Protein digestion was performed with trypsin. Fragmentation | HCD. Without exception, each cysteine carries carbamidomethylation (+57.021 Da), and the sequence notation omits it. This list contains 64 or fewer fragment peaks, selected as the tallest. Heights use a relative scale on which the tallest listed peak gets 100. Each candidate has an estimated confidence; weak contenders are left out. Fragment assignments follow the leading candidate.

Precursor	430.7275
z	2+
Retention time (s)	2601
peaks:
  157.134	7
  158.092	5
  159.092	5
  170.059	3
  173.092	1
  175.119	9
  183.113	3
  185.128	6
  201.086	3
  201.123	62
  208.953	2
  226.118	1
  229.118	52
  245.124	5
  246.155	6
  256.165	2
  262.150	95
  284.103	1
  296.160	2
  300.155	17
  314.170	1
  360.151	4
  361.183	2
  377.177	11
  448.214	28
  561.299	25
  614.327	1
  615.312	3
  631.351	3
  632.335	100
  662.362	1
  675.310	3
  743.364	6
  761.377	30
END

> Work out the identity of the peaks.
* 157.134 = internal AL-28
* 158.092 = y1-17
* 173.092 = internal EA-28
* 175.119 = y1
* 185.128 = internal AL
* 201.086 = internal EA
* 201.123 = a2
* 229.118 = b2
* 245.124 = y2-17
* 256.165 = internal ALA
* 262.150 = y2
* 296.160 = internal EAL-18
* 300.155 = b3
* 314.170 = internal EAL
* 360.151 = y3-17
* 377.177 = y3
* 448.214 = y4
* 561.299 = y5
* 614.327 = y6-18
* 615.312 = y6-17
* 632.335 = y6
* 743.364 = y7-18
* 761.377 = y7

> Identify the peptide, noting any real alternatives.
VEALAN[Deamidated]SR
P(correct): 99%

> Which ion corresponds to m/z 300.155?
m/z: 300.155 | Ion: b3 | Description: the first 3 residues (VEA), charge 1+

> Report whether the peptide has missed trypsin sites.
Count: 0.